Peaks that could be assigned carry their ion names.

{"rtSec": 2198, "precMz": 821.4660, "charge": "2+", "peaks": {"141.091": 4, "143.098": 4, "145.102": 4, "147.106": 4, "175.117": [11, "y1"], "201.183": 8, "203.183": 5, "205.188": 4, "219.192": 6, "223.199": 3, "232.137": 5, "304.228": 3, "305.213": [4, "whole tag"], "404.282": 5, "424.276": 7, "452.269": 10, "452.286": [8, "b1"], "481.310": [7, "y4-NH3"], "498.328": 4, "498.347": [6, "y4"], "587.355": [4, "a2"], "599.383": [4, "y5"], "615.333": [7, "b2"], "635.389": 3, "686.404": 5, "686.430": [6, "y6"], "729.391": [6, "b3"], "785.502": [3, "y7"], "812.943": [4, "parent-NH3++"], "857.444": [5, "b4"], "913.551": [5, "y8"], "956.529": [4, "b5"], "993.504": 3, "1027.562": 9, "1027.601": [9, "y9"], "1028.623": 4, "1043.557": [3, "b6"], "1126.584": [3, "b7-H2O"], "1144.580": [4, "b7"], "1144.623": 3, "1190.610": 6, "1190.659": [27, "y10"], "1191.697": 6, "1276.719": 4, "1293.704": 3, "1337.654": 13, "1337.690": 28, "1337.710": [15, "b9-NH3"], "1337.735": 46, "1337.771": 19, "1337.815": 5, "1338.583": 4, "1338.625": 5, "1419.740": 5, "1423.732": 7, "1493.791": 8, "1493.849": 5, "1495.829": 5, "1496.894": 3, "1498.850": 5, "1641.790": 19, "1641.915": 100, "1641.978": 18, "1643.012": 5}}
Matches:
- [iTRAQ8plex]-FYNQVSTPLLR: 99%
Modifications: an iTRAQ 8-plex tag on the N-terminus | Chemical formula: C69[13C]7H120N19[15N]O20 | Calculated mass: 1640.9193 Da | Precursor error: -1.1 ppm | Matched intensity: 26% | Protein's organism: Felis catus | Residues whose order the peaks leave open: P8-L10

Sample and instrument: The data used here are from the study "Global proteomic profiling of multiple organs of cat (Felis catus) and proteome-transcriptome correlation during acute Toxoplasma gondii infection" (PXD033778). Derived from Felis catus. Conditions of this sample: time: 7 days post-infection. The protease here was trypsin. The instrument used was TripleTOF 5600.